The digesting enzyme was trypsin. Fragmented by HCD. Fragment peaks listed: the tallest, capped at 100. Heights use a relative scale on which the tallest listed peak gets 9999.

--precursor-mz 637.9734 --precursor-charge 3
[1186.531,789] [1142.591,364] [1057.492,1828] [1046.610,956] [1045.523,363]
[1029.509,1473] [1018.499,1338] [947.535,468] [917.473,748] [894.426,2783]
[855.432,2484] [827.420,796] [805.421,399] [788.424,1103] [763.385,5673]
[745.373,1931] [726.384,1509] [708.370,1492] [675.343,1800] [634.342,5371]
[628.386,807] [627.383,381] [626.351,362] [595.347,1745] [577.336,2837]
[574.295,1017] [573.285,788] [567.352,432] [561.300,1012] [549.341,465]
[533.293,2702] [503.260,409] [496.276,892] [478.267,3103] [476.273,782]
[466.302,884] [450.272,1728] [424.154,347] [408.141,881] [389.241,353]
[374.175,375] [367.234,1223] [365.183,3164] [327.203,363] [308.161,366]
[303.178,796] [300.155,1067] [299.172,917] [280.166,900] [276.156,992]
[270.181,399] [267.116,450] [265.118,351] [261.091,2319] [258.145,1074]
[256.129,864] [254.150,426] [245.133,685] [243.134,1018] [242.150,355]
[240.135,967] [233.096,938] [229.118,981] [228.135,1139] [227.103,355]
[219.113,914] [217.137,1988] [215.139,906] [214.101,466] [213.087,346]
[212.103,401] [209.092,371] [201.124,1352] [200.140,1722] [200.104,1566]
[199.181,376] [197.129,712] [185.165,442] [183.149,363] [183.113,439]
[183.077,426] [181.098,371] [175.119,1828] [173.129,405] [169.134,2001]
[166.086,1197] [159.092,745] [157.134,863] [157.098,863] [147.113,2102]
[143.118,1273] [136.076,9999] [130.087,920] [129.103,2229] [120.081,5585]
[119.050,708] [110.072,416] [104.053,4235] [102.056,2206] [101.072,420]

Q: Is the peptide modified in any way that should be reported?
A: No, none to report.

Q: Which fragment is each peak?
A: 147.113 is y(1), 276.156 is y(2), 389.241 is y(3), 476.273 is y(4), 533.293 is y(5), 634.342 is y(6), 763.385 is y(7), 894.426 is y(8), 1057.492 is y(9), 1186.531 is y(10), 227.103 is b(2), 496.276 is b(5), 595.347 is b(6), 726.384 is b(7), 855.432 is b(8), 1018.499 is b(9), 129.103 is y(1)-H2O, 130.087 is y(1)-NH3, 258.145 is y(2)-H2O, 745.373 is y(7)-H2O, 209.092 is b(2)-H2O, 308.161 is b(3)-H2O, 365.183 is b(4)-H2O, 478.267 is b(5)-H2O, 577.336 is b(6)-H2O, 708.370 is b(7)-H2O, 102.056 is a(1), 567.352 is a(6), 157.098 is internal VG, 169.134 is internal PV-CO, 173.129 is internal SL-CO, 183.113 is internal SL-H2O, 197.129 is internal PV, 201.124 is internal SL, 215.139 is internal LE-CO, 233.096 is internal ME-CO, 243.134 is internal LE, 254.150 is internal PVG, 261.091 is internal ME, 270.181 is internal VGL, 367.234 is internal PVGL, 424.154 is internal MEY, 466.302 is internal PVGLV, 104.053 is imm. M, 136.076 is imm. Y

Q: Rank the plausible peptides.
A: EPVGLVMEYMETGSLEK
Conf.: confident

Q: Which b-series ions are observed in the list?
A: b2, b5, b6, b7, b8 and b9.

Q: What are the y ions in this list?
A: y1, y2, y3, y4, y5, y6, y7, y8, y9 and y10.